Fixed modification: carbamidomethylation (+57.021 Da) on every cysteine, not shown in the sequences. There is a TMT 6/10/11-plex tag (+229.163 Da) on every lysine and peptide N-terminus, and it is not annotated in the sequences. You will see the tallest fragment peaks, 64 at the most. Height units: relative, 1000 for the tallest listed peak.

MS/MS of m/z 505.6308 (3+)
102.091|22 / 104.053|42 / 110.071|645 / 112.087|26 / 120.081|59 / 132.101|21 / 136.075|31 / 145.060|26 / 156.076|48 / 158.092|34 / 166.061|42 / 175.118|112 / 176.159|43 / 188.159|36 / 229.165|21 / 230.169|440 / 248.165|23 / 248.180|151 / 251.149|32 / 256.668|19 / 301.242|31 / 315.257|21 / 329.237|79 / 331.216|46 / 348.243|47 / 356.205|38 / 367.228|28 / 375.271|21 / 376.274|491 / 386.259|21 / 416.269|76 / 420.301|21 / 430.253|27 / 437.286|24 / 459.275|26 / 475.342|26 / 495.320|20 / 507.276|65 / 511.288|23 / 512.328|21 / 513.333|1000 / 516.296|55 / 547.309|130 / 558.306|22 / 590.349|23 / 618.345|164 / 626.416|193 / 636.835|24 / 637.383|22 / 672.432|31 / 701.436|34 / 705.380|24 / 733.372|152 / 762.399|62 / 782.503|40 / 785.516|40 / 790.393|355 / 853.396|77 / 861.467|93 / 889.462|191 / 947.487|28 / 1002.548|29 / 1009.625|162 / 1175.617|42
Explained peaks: imm M at 104.053; imm H at 110.071; cleaved tag at 230.169; internal IH at 251.149; a1 at 301.242; b1 at 329.237; y1 at 376.274; b2 at 416.269; y2-H2O at 495.320; y2 at 513.333; b3 at 547.309; a4 at 590.349; b4 at 618.345; y3 at 626.416; a5 at 705.380; b5 at 733.372; a6 at 762.399; y5 at 782.503; b6 at 790.393; a7 at 861.467; b7 at 889.462; b8 at 1002.548
Ranked matches:
1. VSMAN[Deamidated]GVIHK - very strong, 99%
Modifications: deamidation on N5; Calculated mass: 1513.8692 Da; Error: +0.9 ppm; Backbone bonds with an ion: 9 of 9; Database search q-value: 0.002; Taxon: Nematostella vectensis; Order not fixed by the main ion series: none

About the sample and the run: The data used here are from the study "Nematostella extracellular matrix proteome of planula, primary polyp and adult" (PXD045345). This sample is of Nematostella vectensis origin. Sample conditions: material: decellularized mesoglea (extracellular matrix). Protease: trypsin. Measurements were performed with Q Exactive as the instrument.